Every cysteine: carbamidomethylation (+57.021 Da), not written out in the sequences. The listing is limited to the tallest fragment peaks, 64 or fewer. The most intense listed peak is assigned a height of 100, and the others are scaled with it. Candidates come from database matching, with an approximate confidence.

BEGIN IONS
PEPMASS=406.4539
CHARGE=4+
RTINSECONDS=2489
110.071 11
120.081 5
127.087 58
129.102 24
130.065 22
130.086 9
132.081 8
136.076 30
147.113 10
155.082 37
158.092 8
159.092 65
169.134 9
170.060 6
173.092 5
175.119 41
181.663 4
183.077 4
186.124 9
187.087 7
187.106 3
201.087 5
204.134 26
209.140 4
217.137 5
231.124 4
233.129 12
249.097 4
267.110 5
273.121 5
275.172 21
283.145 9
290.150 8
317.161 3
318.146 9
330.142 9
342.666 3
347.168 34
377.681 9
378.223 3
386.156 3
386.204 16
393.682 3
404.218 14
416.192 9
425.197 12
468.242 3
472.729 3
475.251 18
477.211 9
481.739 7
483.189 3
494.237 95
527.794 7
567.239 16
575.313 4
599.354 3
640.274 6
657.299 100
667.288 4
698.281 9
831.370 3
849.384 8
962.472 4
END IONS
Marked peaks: 147.113 [y1 +K] | 204.134 [y2 +G] | 275.172 [y3 +A] | 404.218 [y4 +E] | 475.251 [y5 +A] | 317.161 [b5++] | 849.384 [b7 +SE] | 425.197 [b7++] | 962.472 [b8 +L] | 481.739 [b8++] | 129.102 [y1-H2O] | 130.086 [y1-NH3] | 186.124 [y2-H2O] | 187.106 [y2-NH3] | 386.204 [y4-H2O] | 831.370 [b7-H2O] | 416.192 [b7-H2O++] | 472.729 [b8-H2O++] | 110.071 [Imm-H] | 159.092 [Imm-W]
Best hit: KHEHTSELWAEAGK
Est. probability: 0.99
Mods: none | Theoretical neutral mass: 1621.7849 Da | Cleavages seen: 8 of 13 | Observed mass: 1621.786 Da
Another precursor seems to contribute: GPYFGDR (2+), giving 155.082 [b2] | 175.119 [y1] | 318.146 [b3] | 347.168 [y3] | 494.237 [y4] | 657.299 [y5]

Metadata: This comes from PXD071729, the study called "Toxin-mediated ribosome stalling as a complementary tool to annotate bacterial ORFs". Sample from Mycobacterium tuberculosis H37Rv. enzyme=trypsin. Measurements were performed with Orbitrap Eclipse as the instrument.